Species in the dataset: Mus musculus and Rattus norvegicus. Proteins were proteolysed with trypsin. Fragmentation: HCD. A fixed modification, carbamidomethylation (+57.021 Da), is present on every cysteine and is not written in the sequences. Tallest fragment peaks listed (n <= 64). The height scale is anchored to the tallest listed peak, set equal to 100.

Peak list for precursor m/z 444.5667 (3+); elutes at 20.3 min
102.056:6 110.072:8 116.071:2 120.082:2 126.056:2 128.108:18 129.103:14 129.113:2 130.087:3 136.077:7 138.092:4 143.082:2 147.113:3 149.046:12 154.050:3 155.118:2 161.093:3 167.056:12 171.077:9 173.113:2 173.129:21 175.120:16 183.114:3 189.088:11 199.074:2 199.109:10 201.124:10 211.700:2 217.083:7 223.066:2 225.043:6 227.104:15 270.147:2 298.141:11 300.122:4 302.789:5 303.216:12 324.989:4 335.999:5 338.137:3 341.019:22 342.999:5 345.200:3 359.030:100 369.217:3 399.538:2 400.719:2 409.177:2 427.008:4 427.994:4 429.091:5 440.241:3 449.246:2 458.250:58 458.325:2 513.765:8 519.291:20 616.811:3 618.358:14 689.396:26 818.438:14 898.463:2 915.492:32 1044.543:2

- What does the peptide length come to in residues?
  It has 12 residues.

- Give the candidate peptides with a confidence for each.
  1) VTSEPEAVSEKR: 0.99

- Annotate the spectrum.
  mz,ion
102.056,imm. E
129.113,imm. R
161.093,int. TS-CO
171.077,int. TS-H2O
173.129,a2
175.120,y1
183.114,b2-H2O
189.088,int. TS
199.074,int. SE-H2O
199.109,int. EP-CO
201.124,b2
217.083,int. SE
227.104,int. EP
270.147,b3-H2O
298.141,int. PEA
303.216,y2
345.200,y6^2+
400.719,y7-H2O^2+
449.246,y8-H2O^2+
458.250,y8^2+
513.765,y9-H2O^2+
519.291,y4
616.811,y11^2+
618.358,y5
689.396,y6
818.438,y7
898.463,y8-NH3
915.492,y8
1044.543,y9

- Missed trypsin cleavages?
  1; cleavage was missed after K11.

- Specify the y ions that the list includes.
  y1, y2, y4, y5, y6, y7, y8, y9 and y11.